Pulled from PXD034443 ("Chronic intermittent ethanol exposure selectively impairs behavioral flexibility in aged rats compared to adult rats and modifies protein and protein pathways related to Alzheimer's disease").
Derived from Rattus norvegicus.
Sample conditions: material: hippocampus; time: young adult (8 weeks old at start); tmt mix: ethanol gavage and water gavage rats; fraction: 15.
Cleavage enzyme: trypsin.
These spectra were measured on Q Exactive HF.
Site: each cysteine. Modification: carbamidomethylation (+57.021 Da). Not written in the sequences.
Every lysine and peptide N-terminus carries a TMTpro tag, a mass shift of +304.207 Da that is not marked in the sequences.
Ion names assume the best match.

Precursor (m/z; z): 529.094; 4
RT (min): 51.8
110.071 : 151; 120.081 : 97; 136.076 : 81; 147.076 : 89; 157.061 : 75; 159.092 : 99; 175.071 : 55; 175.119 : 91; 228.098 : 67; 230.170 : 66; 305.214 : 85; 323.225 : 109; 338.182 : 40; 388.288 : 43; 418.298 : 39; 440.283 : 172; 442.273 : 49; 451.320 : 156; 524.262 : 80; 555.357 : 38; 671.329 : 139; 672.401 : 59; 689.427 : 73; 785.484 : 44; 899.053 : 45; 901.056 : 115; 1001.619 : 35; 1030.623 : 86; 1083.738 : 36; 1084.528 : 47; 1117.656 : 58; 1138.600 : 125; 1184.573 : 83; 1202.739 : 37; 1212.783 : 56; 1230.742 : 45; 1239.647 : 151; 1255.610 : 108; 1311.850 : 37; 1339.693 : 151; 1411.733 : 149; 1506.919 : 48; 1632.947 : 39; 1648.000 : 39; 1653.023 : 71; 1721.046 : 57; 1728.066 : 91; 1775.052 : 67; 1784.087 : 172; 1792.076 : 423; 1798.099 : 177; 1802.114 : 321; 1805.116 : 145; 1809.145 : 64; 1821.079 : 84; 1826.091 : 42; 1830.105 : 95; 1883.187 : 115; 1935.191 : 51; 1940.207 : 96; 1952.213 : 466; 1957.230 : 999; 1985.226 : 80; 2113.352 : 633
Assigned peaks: 451.320: y1 | 1083.738: y4 | 1212.783: y5 | 1311.850: y6 | 689.427: b3 | 1030.623: b6 | 1117.656: b7 | 1230.742: b8 | 672.401: b3-NH3 | 785.484: b4-NH3 | 1202.739: a8 | 2113.352: precursor | 305.214: tag ion
Plausible peptides:
#1 RVELVESLKK: 0.90
Modifications: only the fixed ones
Monoisotopic mass: 2112.3452 Da
Matched intensity: 18%
Precursor neutral mass: 2112.347 Da
Order not shown by the fragments: R1-E3